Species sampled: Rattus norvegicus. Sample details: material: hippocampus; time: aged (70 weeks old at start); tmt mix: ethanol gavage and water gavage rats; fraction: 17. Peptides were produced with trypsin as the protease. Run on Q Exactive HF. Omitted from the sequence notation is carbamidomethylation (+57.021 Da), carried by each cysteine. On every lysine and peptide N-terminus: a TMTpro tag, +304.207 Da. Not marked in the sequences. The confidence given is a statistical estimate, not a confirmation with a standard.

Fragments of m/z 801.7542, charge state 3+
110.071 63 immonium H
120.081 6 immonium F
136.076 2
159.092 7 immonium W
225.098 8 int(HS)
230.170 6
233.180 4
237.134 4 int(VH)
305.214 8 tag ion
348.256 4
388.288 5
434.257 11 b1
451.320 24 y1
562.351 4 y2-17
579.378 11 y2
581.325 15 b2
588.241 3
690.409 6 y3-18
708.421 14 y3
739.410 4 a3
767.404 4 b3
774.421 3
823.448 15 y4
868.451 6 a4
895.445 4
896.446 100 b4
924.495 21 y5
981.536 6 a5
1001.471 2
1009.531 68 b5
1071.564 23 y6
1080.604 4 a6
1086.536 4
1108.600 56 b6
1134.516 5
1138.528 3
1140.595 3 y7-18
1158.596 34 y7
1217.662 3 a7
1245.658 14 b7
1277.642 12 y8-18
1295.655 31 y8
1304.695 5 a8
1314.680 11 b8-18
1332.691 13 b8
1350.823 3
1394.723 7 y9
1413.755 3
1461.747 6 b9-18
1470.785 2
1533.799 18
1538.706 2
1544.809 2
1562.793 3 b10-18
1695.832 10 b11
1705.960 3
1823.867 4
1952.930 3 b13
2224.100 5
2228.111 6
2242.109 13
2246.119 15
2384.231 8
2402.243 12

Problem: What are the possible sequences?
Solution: EFWEIVHSFTDEQK, secure

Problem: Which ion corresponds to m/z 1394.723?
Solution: That peak, m/z 1394.723, is y9: the last 9 residues (VHSFTDEQK), charge 1+.

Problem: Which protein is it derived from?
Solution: Ubiquitin-protein ligase E3A (Ube3a, A0ABK0L068), residues 782 to 795; it is shared, with other genes numbering 1.

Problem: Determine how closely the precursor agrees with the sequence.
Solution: Against the calculated m/z of 801.7541, the error is +0.2 ppm.

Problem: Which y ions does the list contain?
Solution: y1, y2, y3, y4, y5, y6, y7, y8 and y9.